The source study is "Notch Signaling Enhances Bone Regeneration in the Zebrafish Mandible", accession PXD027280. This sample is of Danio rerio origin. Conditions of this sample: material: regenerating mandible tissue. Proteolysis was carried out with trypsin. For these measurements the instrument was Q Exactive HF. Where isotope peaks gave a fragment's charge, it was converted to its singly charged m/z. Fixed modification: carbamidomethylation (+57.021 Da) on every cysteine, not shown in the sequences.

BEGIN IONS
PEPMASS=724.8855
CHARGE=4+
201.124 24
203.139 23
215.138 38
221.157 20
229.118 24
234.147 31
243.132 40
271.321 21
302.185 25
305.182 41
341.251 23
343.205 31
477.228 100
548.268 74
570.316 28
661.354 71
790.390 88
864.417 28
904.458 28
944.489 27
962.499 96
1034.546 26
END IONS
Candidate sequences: {"VGATAAVYSAAILEYLTAEVLELAGN(deam)ASK": "probable, 90%"}
Modifications: deamidation on N26
Elemental formula: C130H210N30O44
Cleavages seen: 8 of 28
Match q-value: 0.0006
Stretches of unproven order: V1-V7, Y8-A11, I12-L21, G25-N26, S28-K29
Fragment ions:
y2: 234.147
y3: 305.182
y5: 477.228
y6: 548.268
y7: 661.354
y8: 790.390
b7: 570.316
b11: 962.499
b11-H2O: 944.489
EV-CO internal: 201.124
LT internal: 215.138
EV internal: 229.118
LE internal: 243.132